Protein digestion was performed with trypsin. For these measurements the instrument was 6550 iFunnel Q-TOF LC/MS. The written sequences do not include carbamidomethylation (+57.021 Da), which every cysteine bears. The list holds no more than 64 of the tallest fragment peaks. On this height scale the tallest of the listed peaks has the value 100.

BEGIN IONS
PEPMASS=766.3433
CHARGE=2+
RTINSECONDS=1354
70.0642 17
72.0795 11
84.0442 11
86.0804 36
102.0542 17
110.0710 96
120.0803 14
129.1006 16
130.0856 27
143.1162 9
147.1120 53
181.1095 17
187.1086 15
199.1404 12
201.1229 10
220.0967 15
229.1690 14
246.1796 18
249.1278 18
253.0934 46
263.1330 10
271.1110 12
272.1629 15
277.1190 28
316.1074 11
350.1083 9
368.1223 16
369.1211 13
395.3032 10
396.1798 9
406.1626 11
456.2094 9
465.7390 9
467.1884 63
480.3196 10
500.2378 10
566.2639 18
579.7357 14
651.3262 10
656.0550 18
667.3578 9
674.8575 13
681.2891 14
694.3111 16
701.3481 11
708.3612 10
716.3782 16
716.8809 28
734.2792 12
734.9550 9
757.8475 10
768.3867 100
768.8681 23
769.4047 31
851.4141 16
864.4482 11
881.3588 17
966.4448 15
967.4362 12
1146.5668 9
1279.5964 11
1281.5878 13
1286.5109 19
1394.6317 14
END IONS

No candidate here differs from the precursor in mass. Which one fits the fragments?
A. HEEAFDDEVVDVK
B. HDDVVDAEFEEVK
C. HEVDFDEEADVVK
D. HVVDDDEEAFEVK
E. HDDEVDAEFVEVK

B. Matched b and y ion counts: 5 for A, 14 for B, 4 for C, 8 for D and 7 for E.

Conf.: 99%
Interpreted peaks:
  72.0795 immonium V
  84.0442 immonium E-H2O
  102.0542 immonium E
  110.0710 immonium H
  120.0803 immonium F
  129.1006 y1-H2O+
  130.0856 y1-NH3+
  147.1120 y1+
  246.1796 y2+
  253.0934 b2+
  277.1190 int EF
  350.1083 b3-H2O+
  368.1223 b3+
  406.1626 int EFE
  467.1884 b4+
  566.2639 b5+
  651.3262 y5+
  681.2891 b6+
  757.8475 precursor-NH3++
  851.4141 y7+
  881.3588 b8+
  966.4448 y8+
  1146.5668 y10-H2O+
  1279.5964 y11+
  1286.5109 b11+
  1394.6317 y12+